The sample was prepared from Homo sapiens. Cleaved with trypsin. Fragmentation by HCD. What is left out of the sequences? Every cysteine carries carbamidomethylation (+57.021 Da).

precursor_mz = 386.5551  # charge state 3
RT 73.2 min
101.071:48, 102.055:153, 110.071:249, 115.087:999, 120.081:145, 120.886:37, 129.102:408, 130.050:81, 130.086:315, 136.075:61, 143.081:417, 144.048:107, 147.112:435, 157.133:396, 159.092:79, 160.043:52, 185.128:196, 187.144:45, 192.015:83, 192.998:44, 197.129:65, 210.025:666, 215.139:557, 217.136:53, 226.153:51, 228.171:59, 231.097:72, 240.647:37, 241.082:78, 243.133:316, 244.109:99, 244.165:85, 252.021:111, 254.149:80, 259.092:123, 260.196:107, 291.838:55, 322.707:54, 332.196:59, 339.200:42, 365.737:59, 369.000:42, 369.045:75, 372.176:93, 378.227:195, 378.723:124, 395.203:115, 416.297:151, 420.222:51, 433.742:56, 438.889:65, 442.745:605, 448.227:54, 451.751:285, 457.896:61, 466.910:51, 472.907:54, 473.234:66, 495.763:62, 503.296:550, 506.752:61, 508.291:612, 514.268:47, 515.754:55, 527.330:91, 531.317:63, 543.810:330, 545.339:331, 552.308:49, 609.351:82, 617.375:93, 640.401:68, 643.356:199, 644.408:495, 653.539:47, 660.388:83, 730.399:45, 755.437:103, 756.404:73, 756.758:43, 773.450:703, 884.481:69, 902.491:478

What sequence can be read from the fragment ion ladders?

The precursor appears at m/z 386.5551 with charge 3+; its neutral mass is 1156.643 Da.

Take water plus a proton (19.018) as the start and read the y series from the C-terminus:
y1 147.112: +128.094 = K
y2 260.196: +113.084 = L/I
y3 416.297: +156.101 = R
y4 545.339: +129.042 = E
y5 644.408: +99.069 = V
y6 773.450: +129.042 = E
y7 902.491: +129.041 = E
Interval from the last y ion to the full peptide (MH+): 255.16 = possibly R + V (order not shown)

Putting the steps together: [255.16 Da]EEVERLK. This is not a full sequence. Read L as L or I.

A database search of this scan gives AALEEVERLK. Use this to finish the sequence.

The gap of 255.16 is AAL, calculated 255.158.
Its calculated mass is 1156.645 Da, and the precursor gives 1156.643.

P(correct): 99%
Marked peaks: 147.112 y1, 260.196 y2, 416.297 y3, 545.339 y4, 644.408 y5, 322.707 y5^2, 773.450 y6, 902.491 y7, 451.751 y7^2, 508.291 y8^2, 543.810 y9^2, 143.081 b2, 129.102 y1-H2O, 130.086 y1-NH3, 527.330 y4-H2O, 755.437 y6-H2O, 378.227 y6-H2O^2, 884.481 y7-H2O, 442.745 y7-H2O^2, 115.087 a2, 228.171 a3, 157.133 int AL-CO, 185.128 int AL, 215.139 int LE-CO, 231.097 int EE-CO, 241.082 int EE-H2O, 243.133 int LE, 259.092 int EE, 372.176 int LEE, 102.055 imm. E